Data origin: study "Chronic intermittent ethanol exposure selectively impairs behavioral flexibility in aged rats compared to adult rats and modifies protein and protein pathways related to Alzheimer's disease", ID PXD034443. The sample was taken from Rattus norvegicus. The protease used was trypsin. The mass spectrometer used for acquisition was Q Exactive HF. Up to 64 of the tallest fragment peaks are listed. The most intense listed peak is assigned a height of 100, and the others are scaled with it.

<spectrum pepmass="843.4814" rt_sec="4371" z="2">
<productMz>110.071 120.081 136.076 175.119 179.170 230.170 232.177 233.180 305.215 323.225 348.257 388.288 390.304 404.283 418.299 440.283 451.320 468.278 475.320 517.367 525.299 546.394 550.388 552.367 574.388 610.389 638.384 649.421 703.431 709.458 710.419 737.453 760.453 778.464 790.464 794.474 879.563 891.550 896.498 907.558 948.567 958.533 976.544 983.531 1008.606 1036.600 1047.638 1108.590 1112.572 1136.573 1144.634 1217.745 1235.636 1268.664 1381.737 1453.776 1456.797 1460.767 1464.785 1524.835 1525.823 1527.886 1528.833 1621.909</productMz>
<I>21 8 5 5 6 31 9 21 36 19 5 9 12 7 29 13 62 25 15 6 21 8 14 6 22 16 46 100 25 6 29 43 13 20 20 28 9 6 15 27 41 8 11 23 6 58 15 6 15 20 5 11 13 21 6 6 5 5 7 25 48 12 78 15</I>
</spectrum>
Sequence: (tmtpro)-LGVESWC(cam)VK(tmtpro)
P(correct): 0.99
Modified residues: a TMTpro tag on the N-terminus, carbamidomethylation on C7 and a TMTpro tag on K9
Monoisotopic mass: 1684.9468 Da
Share of listed intensity explained: 31%
Taxon: Rattus norvegicus
Precursor neutral mass: 1684.948 Da
Stretches of unproven order: none
Identified fragments: 305.215 (intact tag), 390.304 (a1), 418.299 (b1), 451.320 (y1), 475.320 (b2), 546.394 (a3), 550.388 (y2), 574.388 (b3), 703.431 (b4), 710.419 (y3), 790.464 (b5), 896.498 (y4), 958.533 (b6-H2O), 976.544 (b6), 983.531 (y5), 1112.572 (y6), 1136.573 (b7), 1235.636 (b8), 1268.664 (y8)
Likely also present: (tmtpro)-YGLVGLEPTK(tmtpro)/2 at m/z 843.01, with 525.299 (b2), 552.367 (y2), 638.384 (b3), 649.421 (y3), 737.453 (b4), 778.464 (y4), 794.474 (b5), 891.550 (y5), 907.558 (b6), 948.567 (y6), 1036.600 (b7), 1047.638 (y7), 1217.745 (y9)